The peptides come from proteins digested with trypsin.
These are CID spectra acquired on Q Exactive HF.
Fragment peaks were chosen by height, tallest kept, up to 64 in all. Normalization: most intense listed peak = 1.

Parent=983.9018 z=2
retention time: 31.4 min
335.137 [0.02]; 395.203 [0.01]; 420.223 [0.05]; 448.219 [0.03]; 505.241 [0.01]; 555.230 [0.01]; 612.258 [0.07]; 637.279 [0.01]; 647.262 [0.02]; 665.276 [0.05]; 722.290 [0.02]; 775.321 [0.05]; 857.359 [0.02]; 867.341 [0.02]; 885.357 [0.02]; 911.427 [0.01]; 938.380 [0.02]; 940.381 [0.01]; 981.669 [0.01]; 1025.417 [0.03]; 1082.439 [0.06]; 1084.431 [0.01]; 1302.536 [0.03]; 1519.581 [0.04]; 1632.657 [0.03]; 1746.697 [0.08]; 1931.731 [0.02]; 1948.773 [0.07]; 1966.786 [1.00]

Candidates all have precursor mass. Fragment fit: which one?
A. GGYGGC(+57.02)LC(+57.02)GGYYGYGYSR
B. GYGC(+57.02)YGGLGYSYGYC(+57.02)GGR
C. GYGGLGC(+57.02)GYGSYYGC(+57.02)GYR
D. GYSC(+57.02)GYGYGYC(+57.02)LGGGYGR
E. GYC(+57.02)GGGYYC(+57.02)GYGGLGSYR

Answer C: GYGGLGC(+57.02)GYGSYYGC(+57.02)GYR. Matched b and y fragment ions: 4 for A, 4 for B, 17 for C, 2 for D and 1 for E.

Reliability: high
Peaks accounted for:
- b4, 335.14
- y3, 395.20
- a5, 420.22
- b5, 448.22
- b6, 505.24
- y4, 555.23
- y5, 612.26
- a7, 637.28
- b7-H2O, 647.26
- b7, 665.28
- b8, 722.29
- y6, 775.32
- a9, 857.36
- b9-H2O, 867.34
- b9, 885.36
- y7, 938.38
- y8, 1025.42
- y9, 1082.44
- y11, 1302.54
- y13, 1519.58
- y14, 1632.66
- y16, 1746.70
- precursor, 1966.79